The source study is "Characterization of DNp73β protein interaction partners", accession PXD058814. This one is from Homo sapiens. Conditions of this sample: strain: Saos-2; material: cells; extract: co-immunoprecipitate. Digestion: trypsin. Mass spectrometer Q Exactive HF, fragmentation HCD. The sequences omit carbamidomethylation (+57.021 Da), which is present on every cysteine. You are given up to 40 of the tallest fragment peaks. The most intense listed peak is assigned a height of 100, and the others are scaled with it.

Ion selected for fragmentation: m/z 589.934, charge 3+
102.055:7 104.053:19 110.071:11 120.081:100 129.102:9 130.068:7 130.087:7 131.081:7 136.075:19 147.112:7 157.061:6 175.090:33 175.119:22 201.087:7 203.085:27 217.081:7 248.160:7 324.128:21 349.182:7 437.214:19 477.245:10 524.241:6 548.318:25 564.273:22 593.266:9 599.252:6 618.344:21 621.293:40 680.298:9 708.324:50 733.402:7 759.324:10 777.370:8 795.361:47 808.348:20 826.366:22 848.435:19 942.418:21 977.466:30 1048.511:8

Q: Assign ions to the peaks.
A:
imm. F: 120.081
y7+: 708.324
y8+: 795.361
y6+: 621.293
b8+: 826.366
y5+: 564.273
y1+: 175.119
y9+: 942.418
b3+: 324.128
b8-H2O+: 808.348
b4+: 437.214
imm. H: 110.071
y4+: 477.245
b6-H2O+: 593.266
b7-H2O+: 680.298
y3+: 349.182
b5+: 524.241

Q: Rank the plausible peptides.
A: DAHLSSSQFSSGSQSSR
Conf.: 99%

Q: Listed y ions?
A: y1, y3, y4, y5, y6, y7, y8 and y9.

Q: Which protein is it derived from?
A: Keratin, type I cytoskeletal 14 (KRT14, P02533), residues 423 to 439.

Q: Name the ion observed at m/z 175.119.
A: That peak, m/z 175.119, is y1+: the last residue (R), charge 1+.

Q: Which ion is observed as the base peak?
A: m/z 120.081 = imm. F; the immonium ion of phenylalanine.